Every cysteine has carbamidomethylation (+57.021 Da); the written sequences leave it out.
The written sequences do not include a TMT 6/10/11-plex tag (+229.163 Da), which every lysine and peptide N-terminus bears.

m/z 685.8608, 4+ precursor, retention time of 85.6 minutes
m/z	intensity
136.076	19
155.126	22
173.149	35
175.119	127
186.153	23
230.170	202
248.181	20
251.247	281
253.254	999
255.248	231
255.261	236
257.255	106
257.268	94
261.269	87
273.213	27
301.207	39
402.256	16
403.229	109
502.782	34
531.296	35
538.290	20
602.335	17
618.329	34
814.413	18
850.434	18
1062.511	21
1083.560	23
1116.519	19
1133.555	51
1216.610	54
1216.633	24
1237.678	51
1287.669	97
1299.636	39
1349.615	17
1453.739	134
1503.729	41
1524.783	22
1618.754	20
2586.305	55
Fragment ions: whole tag at 230.170, b9 at 1453.739, y1 at 175.119, y3 at 403.229, y9 at 1287.669, b7 at 1237.678, y11 at 1503.729, b1 at 301.207, b3 at 531.296, b4 at 618.329, y6(2+) at 502.782, a1 at 273.213, y8 at 1216.633, b10 at 1524.783, y12 at 1618.754, int(PDEKD) at 814.413, int(DEK) at 602.335, b2 at 402.256
First choice: ATESFKDTDAPDEKDVER (confident, 99%)
Mods: only the fixed ones
Molecular formula: C109[13C]12H193N26[15N]3O42
Precursor error: -1.1 ppm
Matched intensity: 30%
Bonds covered: 11 of 17
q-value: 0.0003
Protein: Major vault protein (A0SXG1)
Measured neutral mass: 2739.414 Da

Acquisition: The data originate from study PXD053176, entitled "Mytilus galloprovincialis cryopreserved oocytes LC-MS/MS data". Derived from Mytilus galloprovincialis. Experimental condition: material: oocytes; multiplexed conditions: seawater control, DMSO 1.5 M, ethylene glycol 1.5 M, each cryoprotectant with flash freezing or monitored slow freezing; fraction: 3. Enzyme: trypsin. MS/MS acquired on LTQ Orbitrap Elite.